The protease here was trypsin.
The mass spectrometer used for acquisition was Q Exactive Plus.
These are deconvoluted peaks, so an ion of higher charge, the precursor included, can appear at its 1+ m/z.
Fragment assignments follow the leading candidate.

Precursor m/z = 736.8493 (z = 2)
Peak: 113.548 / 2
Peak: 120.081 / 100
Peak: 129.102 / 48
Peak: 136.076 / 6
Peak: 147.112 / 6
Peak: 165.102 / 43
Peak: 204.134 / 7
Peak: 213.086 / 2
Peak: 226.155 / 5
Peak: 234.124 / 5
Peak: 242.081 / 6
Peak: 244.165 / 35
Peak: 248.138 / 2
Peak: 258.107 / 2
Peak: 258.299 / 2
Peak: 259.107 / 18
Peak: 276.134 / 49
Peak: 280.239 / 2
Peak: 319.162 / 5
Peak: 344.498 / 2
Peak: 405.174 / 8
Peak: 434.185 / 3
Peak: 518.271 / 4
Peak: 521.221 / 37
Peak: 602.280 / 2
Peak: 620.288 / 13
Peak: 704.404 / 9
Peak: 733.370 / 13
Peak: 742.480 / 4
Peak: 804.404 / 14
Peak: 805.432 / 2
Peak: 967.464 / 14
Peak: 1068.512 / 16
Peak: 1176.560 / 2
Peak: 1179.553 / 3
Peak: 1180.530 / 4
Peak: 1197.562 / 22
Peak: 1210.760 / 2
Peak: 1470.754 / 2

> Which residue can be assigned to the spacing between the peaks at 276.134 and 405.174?
The interval measures 129.040 and matches glutamate (E), residue mass 129.043.

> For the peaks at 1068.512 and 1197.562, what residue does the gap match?
The two peaks differ by 129.050; this matches glutamate (E), residue mass 129.043.

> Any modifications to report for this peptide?
No, none to report.

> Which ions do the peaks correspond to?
{"y1": 147.11, "y2": 204.13, "y3": 319.16, "y4": 434.19, "y5": 521.22, "y6": 620.29, "y7": 733.37, "y8": 804.40, "y9": 967.46, "y10": 1068.51, "y11": 1197.56, "b2": 276.13, "b3": 405.17, "y1-H2O": 129.10, "y6-H2O": 602.28, "y11-H2O": 1179.55, "y11-NH3": 1180.53, "b2-NH3": 259.11, "a2": 248.14, "internal QE": 258.11, "imm F": 120.08, "imm Y": 136.08}

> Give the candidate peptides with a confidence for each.
#1 FQETYALVSDDGK: 99%